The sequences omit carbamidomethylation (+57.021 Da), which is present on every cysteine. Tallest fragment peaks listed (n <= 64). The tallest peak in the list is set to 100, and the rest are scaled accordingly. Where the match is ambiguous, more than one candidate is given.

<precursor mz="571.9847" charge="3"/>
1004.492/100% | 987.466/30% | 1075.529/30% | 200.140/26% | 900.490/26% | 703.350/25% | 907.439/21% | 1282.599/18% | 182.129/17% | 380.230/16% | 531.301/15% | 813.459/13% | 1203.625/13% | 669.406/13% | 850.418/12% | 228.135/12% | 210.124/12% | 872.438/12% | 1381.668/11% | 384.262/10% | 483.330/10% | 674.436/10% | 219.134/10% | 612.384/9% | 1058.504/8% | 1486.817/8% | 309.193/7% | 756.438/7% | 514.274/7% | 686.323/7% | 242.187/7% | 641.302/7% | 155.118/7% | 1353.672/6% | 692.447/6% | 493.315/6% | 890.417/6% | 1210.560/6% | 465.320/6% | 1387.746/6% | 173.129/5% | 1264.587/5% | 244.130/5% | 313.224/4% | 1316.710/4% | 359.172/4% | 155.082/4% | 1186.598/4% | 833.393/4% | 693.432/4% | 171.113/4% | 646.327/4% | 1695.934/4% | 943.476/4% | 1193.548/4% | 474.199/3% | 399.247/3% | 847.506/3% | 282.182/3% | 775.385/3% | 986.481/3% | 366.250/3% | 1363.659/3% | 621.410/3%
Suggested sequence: QVVAIKAPGFGDNRKN 0.99
Modified residues: none | Precursor error: +0.0 ppm | Observed mass: 1712.932 Da | Termini: one end was not made by the enzyme | Order not fixed by the main ion series: Q1-V2, N13-N16
Fragment assignments:
1004.492/100% "y(9)" | 987.466/30% "y(9)-NH3" | 1075.529/30% "y(10)" | 200.140/26% "a(2)" | 900.490/26% "unassigned" | 703.350/25% "y(6)" | 907.439/21% "y(8)" | 1282.599/18% "unassigned" | 182.129/17% "unassigned" | 380.230/16% "b(4)-H2O" | 531.301/15% "y(4)" | 813.459/13% "unassigned" | 1203.625/13% "y(11)" | 669.406/13% "unassigned" | 850.418/12% "y(7)" | 228.135/12% "b(2)" | 210.124/12% "b(2)-H2O" | 872.438/12% "unassigned" | 1381.668/11% "unassigned" | 384.262/10% "internal-AIKA" | 483.330/10% "unassigned" | 674.436/10% "unassigned" | 219.134/10% "unassigned" | 612.384/9% "unassigned" | 1058.504/8% "y(10)-NH3" | 1486.817/8% "y(14)" | 309.193/7% "b(3)-H2O" | 756.438/7% "unassigned" | 514.274/7% "y(4)-NH3" | 686.323/7% "y(6)-NH3" | 242.187/7% "internal-IK" | 641.302/7% "unassigned" | 155.118/7% "unassigned" | 1353.672/6% "unassigned" | 692.447/6% "b(7)-H2O" | 493.315/6% "b(5)-H2O" | 890.417/6% "y(8)-NH3" | 1210.560/6% "unassigned" | 465.320/6% "unassigned" | 1387.746/6% "y(13)" | 173.129/5% "unassigned" | 1264.587/5% "unassigned" | 244.130/5% "y(2)-NH3" | 313.224/4% "internal-AIK" | 1316.710/4% "y(12)" | 359.172/4% "internal-PGFG" | 155.082/4% "internal-PG" | 1186.598/4% "y(11)-NH3" | 833.393/4% "y(7)-NH3" | 693.432/4% "b(7)-NH3" | 171.113/4% "internal-VA" | 646.327/4% "y(5)" | 1695.934/4% "unassigned" | 943.476/4% "unassigned" | 1193.548/4% "unassigned" | 474.199/3% "internal-PGFGD" | 399.247/3% "y(3)-H2O" | 847.506/3% "b(9)-NH3" | 282.182/3% "unassigned" | 775.385/3% "unassigned" | 986.481/3% "y(9)-H2O" | 366.250/3% "unassigned" | 1363.659/3% "unassigned" | 621.410/3% "b(6)-H2O"

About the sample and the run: Sample source (organism): Caenorhabditis elegans. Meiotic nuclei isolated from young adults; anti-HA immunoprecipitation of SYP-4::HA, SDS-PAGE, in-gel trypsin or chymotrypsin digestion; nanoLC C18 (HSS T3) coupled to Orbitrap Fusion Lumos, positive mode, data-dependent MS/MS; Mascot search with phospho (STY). Conditions of this sample: strain: syp-4::ha(ie29); gfp::cosa-1(meIs8); genotype: HA-tagged SYP-4, GFP-tagged COSA-1; material: meiotic nuclei from germline; time: young adult (48 hours after L1); medium: peptone-enriched nematode growth medium with E. coli OP50; treatment: bait: anti-HA antibody (SYP-4::HA); extract: anti-HA immunoprecipitation, in-gel digestion. Proteolytic enzyme: chymotrypsin.